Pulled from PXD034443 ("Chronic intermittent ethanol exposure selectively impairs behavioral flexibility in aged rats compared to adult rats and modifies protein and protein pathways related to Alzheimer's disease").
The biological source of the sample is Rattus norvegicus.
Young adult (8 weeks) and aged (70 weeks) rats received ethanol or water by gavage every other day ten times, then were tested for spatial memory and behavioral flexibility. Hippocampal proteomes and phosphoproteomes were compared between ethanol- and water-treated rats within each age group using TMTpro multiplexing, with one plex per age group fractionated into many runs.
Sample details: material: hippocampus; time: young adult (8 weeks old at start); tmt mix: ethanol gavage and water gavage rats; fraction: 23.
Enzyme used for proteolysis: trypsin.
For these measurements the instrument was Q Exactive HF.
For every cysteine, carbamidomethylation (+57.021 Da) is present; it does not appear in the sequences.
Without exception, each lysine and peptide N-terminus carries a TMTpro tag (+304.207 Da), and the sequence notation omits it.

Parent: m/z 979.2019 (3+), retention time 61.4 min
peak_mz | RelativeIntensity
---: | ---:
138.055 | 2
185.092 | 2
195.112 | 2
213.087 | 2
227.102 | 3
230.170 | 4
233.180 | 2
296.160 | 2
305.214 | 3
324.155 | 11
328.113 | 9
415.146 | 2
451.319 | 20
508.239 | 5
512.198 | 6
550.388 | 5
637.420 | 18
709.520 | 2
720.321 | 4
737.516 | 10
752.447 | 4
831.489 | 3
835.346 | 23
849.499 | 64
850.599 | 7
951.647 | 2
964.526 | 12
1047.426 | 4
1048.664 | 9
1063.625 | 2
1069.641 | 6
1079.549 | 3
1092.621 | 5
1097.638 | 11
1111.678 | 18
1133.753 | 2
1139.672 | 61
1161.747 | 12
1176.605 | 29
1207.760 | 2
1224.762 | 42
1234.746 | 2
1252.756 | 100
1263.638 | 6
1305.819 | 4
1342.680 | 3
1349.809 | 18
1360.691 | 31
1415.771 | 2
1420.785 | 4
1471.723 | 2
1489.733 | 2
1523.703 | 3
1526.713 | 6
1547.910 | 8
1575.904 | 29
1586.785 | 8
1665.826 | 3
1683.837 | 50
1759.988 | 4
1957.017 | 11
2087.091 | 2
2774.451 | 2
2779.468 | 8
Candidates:
* KLECLPPEPSPDDPDSVK: 0.99
Modifications: only the fixed ones; Calculated mass: 2934.5830 Da; Bonds covered: 16 of 17; Measured neutral mass: 2934.584 Da; Order taken from the database: E3-C4
Annotation: 451.319 -> y1; 550.388 -> y2; 637.420 -> y3; 752.447 -> y4; 849.499 -> y5; 964.526 -> y6; 1079.549 -> y7; 1176.605 -> y8; 1263.638 -> y9; 1360.691 -> y10; 1489.733 -> y11; 1586.785 -> y12; 1683.837 -> y13; 737.516 -> b1; 850.599 -> b2; 1139.672 -> b4; 1252.756 -> b5; 1349.809 -> b6; 1575.904 -> b8; 1759.988 -> b10; 2087.091 -> b13; 831.489 -> y5-H2O; 1342.680 -> y10-H2O; 1471.723 -> y11-H2O; 1665.826 -> y13-H2O; 1234.746 -> b5-H2O; 709.520 -> a1; 951.647 -> a3; 1111.678 -> a4; 1224.762 -> a5; 1547.910 -> a8; 185.092 -> internal PS; 195.112 -> internal PP; 213.087 -> internal PD; 227.102 -> internal PE; 324.155 -> internal PPE; 328.113 -> internal PDD; 415.146 -> internal SPDD; 508.239 -> internal PPEPS; 512.198 -> internal PSPDD; 305.214 -> cleaved tag